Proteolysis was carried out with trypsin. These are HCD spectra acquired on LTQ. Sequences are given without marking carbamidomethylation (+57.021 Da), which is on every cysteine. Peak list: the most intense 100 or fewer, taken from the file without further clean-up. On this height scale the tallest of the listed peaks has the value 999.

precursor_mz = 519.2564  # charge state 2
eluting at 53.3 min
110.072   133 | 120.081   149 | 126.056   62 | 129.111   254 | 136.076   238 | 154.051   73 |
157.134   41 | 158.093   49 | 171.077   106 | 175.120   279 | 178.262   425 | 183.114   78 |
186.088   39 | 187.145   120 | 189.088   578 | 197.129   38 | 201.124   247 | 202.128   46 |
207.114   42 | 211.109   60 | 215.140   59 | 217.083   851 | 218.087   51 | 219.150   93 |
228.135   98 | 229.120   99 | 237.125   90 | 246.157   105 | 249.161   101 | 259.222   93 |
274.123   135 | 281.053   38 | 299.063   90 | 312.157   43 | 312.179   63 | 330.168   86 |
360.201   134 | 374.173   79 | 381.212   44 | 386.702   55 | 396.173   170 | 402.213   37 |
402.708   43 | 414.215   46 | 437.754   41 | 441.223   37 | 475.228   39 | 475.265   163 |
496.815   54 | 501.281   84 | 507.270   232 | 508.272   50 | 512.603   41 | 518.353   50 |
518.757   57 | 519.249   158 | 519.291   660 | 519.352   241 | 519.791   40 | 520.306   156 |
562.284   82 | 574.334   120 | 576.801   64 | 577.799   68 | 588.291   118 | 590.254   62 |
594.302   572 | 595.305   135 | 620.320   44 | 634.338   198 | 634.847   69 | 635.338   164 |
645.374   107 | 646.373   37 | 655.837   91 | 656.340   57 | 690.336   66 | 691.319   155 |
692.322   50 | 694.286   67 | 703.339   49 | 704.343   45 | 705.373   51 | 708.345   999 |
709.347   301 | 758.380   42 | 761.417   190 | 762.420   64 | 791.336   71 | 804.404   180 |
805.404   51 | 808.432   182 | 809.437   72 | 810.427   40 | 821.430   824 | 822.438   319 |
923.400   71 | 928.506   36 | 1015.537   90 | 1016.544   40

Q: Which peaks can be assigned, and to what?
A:
y1 +R	175.12
y2 +A	246.16
y3 +N	360.20
y4 +F	507.27
y5 +S	594.30
y6 +N	708.35
y7 +L	821.43
b2 +SE	217.08
b3 +L	330.17
y1-NH3	158.09
y6-H2O	690.34
y6-NH3	691.32
y7-NH3	804.40
y7-H2O++	402.21
y7-NH3++	402.71
b3-H2O	312.16
a2	189.09
int NA	186.09
int LN	228.14
imm F	120.08
b2 isotope	218.09
y4 isotope	508.27
y5 isotope	595.31
y6-NH3 isotope	692.32
y6 isotope	709.35
y7-NH3 isotope	805.40
y7 isotope	822.44

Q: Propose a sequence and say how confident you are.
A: SELNSFNAR (99%)